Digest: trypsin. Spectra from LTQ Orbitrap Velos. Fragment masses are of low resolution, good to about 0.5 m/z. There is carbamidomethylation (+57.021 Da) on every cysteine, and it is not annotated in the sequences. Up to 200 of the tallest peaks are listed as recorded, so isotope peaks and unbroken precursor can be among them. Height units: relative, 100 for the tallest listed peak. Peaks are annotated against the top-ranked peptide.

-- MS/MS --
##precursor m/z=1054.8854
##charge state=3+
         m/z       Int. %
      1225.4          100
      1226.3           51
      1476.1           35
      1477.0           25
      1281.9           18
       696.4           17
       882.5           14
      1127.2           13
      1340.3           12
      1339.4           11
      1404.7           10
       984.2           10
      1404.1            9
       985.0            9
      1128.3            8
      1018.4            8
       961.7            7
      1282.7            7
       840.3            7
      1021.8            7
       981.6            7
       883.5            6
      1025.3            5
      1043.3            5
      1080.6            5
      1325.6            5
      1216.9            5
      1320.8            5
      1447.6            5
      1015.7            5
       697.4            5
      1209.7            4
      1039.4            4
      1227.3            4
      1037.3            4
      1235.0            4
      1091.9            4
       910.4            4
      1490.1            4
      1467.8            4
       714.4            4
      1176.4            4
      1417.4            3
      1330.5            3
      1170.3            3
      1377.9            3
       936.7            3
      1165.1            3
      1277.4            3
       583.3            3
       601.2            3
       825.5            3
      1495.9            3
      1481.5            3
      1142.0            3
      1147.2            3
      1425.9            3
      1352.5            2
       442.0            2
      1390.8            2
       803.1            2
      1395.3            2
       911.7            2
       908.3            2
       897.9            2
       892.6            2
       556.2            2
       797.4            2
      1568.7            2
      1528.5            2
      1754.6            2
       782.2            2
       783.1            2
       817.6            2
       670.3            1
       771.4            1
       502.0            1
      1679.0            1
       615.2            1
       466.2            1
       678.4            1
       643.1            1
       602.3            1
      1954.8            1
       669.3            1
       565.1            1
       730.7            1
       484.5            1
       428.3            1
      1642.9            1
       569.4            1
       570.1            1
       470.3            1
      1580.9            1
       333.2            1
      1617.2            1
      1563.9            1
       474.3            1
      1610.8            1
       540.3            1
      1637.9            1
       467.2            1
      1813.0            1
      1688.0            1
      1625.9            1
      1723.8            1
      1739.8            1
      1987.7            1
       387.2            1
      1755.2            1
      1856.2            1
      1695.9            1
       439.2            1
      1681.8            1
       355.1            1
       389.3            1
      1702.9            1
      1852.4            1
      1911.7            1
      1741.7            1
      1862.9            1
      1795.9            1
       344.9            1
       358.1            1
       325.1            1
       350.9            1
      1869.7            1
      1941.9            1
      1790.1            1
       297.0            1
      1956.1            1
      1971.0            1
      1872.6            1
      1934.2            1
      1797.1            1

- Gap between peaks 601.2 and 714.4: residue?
  For a gap of 113.2, the match is leucine or isoleucine (L/I), with residue mass 113.1.

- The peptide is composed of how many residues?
  Peptide length = 29 residues.

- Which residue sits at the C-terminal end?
  R, arginine.

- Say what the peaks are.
  696.4 is y6; 825.5 is y7 +E; 882.5 is y8 +G; 442.0 is y8²⁺; 981.6 is y9 +V; 1080.6 is y10 +V; 1209.7 is y11 +E; 840.3 is y15²⁺; 961.7 is y17²⁺ +QD; 1127.2 is y20²⁺ +FAL; 1225.4 is y22²⁺ +PV; 1281.9 is y23²⁺ +L; 1339.4 is y24²⁺ +D; 1404.1 is y25²⁺ +E; 1447.6 is y26²⁺ +S; 1476.1 is y27²⁺ +G; 984.2 is y27³⁺; 601.2 is b6; 714.4 is b7 +L; 1091.9 is b20²⁺; 1390.8 is y13-NH3; 583.3 is b6-H2O; 1417.4 is b27-H2O²⁺; 602.3 is b6 M+1; 697.4 is y6 M+1; 883.5 is y8 M+1

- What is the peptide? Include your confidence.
  VLGSEDLPVFALQDDRVVEVVGEPTSVHR
Certainty: very strong, 99%

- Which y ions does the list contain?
  y6, y7, y8, y9, y10, y11, y15, y17, y20, y22, y23, y24, y25, y26 and y27.

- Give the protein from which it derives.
  Flowering locus K homology domain (FLK, Q9SR13), residues 312 to 340 (other genes whose proteins hold it: 4).